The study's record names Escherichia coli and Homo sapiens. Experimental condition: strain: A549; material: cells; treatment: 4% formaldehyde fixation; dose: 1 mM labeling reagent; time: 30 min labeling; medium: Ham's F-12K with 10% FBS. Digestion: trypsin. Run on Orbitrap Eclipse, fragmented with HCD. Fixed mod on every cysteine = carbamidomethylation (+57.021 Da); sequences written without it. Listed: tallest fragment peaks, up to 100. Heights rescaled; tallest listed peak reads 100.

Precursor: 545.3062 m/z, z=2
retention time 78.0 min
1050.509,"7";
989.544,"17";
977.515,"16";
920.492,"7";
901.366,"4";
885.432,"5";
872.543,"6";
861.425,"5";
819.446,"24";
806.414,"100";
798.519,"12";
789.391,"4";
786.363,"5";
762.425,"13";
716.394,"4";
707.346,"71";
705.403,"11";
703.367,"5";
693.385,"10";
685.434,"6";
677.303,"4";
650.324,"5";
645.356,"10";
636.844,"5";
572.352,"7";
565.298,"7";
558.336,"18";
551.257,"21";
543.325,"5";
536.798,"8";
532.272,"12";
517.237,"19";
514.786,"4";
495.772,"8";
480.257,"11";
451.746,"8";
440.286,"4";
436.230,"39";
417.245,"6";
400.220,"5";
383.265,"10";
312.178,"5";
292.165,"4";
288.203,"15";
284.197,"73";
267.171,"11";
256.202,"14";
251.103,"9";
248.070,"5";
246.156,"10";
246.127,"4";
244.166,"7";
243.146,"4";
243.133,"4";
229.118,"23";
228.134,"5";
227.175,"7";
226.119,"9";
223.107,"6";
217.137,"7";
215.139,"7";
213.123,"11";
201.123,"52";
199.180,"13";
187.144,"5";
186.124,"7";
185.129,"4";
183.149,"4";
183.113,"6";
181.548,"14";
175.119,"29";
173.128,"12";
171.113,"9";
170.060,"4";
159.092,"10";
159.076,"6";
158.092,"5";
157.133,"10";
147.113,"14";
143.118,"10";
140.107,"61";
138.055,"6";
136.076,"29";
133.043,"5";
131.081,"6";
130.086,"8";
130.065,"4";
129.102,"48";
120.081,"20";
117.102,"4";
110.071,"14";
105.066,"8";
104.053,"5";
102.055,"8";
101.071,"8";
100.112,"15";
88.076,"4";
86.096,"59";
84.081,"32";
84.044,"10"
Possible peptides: unidentified
Neutral mass: 1088.598 Da